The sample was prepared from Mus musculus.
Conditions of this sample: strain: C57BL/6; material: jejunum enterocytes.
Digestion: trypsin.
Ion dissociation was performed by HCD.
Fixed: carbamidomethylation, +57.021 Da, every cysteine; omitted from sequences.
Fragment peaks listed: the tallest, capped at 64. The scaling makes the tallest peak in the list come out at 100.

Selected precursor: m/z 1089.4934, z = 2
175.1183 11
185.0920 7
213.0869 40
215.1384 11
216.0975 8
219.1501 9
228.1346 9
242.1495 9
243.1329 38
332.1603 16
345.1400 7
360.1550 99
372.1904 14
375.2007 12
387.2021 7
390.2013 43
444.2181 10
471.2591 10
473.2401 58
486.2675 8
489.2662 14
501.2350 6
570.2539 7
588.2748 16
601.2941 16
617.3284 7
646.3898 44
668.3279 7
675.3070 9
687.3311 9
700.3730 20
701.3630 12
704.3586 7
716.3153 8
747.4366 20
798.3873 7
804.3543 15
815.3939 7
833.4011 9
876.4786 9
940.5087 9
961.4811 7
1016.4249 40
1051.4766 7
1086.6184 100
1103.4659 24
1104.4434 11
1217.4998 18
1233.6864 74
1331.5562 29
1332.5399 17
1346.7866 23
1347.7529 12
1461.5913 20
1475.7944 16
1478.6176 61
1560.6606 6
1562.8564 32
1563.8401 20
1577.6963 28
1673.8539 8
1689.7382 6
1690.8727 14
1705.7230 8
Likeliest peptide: (fo)-SPFLQVFNNSPDESSYYR 0.65 / S(fo)PFLQVFNNSPDESSYYR 0.25
The peaks do not settle the modification site.
Fragment assignments (best match):
175.1183 11 y1
185.0920 7 a2
213.0869 40 b2
215.1384 11 n/a
216.0975 8 n/a
219.1501 9 n/a
228.1346 9 int(QV)
242.1495 9 int(LQ)
243.1329 38 n/a
332.1603 16 a3
345.1400 7 n/a
360.1550 99 b3
372.1904 14 n/a
375.2007 12 int(QVF)
387.2021 7 n/a
390.2013 43 n/a
444.2181 10 n/a
471.2591 10 n/a
473.2401 58 b4
486.2675 8 int(PFLQ)
489.2662 14 n/a
501.2350 6 n/a
570.2539 7 n/a
588.2748 16 y4
601.2941 16 b5
617.3284 7 n/a
646.3898 44 n/a
668.3279 7 n/a
675.3070 9 y5
687.3311 9 n/a
700.3730 20 b6
701.3630 12 n/a
704.3586 7 n/a
716.3153 8 n/a
747.4366 20 n/a
798.3873 7 n/a
804.3543 15 y6
815.3939 7 n/a
833.4011 9 n/a
876.4786 9 n/a
940.5087 9 n/a
961.4811 7 b8
1016.4249 40 y8
1051.4766 7 n/a
1086.6184 100 n/a
1103.4659 24 y9
1104.4434 11 n/a
1217.4998 18 y10
1233.6864 74 n/a
1331.5562 29 y11
1332.5399 17 n/a
1346.7866 23 n/a
1347.7529 12 n/a
1461.5913 20 y12-NH3
1475.7944 16 n/a
1478.6176 61 y12
1560.6606 6 y13-NH3
1562.8564 32 n/a
1563.8401 20 n/a
1577.6963 28 y13
1673.8539 8 n/a
1689.7382 6 n/a
1690.8727 14 n/a
1705.7230 8 y14